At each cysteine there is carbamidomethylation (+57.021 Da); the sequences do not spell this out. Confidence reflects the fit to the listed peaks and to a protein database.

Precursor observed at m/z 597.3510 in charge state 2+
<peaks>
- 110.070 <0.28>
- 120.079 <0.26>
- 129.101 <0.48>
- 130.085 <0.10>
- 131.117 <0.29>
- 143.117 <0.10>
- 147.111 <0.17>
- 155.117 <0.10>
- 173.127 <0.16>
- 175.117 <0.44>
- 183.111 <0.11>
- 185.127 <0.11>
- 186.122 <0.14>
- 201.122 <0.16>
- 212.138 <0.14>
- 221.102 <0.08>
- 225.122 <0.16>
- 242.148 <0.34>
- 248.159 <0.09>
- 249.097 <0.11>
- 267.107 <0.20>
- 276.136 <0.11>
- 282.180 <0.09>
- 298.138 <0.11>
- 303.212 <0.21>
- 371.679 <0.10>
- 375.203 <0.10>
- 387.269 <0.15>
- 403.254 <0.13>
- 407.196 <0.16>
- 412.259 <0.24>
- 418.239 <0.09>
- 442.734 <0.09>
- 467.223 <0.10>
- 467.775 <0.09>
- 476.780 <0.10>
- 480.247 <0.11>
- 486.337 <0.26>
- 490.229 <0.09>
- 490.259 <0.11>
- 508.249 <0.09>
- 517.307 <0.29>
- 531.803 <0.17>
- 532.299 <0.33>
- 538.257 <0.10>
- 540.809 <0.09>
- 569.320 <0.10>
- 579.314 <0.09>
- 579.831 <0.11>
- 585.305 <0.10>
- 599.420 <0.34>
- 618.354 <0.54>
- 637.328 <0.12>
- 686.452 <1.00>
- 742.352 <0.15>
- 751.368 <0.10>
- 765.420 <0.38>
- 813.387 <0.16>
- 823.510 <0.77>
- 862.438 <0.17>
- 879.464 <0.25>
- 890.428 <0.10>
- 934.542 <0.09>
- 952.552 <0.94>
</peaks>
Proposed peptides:
1) LQEHSIVLVR, probability 99%
Mods: none; Formula: C53H92N16O15; Calculated mass: 1192.6928 Da; Mass error: -4.5 ppm; Bond coverage: 8 of 9; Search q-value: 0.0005; From protein: Small ribosomal subunit protein uS12 (rpsL, A5FMY5); Protein positions: 74-83; Taxon: Flavobacterium johnsoniae; Cleavage: one end was not made by the enzyme; Stretches of unproven order: L8-V9
Interpreted peaks: 110.070 [imm H] | 173.127 [int SI-CO] | 175.117 [y1] | 183.111 [int SI-H2O] | 201.122 [int SI] | 225.122 [b2-NH3] | 242.148 [b2] | 249.097 [int EH-H2O] | 267.107 [int EH] | 387.269 [y3] | 403.254 [y7-H2O 2+] | 412.259 [y7 2+] | 467.223 [int EHSI] | 467.775 [y8-H2O 2+] | 476.780 [y8 2+] | 486.337 [y4] | 508.249 [b4] | 531.803 [y9-H2O 2+] | 532.299 [y9-NH3 2+] | 540.809 [y9 2+] | 599.420 [y5] | 686.452 [y6] | 823.510 [y7] | 934.542 [y8-H2O] | 952.552 [y8]

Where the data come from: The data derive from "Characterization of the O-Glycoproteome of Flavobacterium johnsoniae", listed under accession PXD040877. The sample comes from Flavobacterium johnsoniae UW101. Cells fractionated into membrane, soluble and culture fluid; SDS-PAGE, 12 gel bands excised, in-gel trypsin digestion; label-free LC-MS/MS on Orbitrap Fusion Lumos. Sample conditions: strain: UW101; material: soluble fraction; extract: SDS-PAGE gel bands, trypsin digest. Protease for the digest: trypsin. Mass spectrometer used: Orbitrap Fusion Lumos.